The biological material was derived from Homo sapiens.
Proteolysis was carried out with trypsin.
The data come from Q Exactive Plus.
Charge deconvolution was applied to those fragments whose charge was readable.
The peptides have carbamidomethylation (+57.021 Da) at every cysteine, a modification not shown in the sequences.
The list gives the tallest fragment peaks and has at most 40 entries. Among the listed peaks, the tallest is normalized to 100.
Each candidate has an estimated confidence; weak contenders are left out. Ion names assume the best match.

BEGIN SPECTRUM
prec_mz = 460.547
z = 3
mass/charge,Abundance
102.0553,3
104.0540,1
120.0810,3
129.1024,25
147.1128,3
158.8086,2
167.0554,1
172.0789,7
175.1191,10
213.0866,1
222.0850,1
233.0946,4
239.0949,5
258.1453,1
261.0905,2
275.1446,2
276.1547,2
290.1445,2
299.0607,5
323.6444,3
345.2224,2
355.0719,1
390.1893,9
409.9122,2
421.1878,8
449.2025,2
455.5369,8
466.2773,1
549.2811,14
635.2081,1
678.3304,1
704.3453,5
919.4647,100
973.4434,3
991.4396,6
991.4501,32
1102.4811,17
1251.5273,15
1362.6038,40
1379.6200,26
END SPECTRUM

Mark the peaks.
y1 +R (175.1191), y2 +D (290.1445), y3 +M (421.1878), y4 +K (549.2811), y4++ (275.1446), y5 +E (678.3304), y6++ +T (390.1893), y8 +PD (991.4501), y10 +ME (1251.5273), y8-H2O (973.4434), y9-H2O (1102.4811), precursor (1379.6200), imm E (102.0553), imm M (104.0540)

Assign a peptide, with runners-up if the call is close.
1. KMEPDTEKMDR	0.99

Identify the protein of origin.
E3 ubiquitin-protein ligase RBBP6 (RBBP6, Q7Z6E9), residues 1183 to 1193.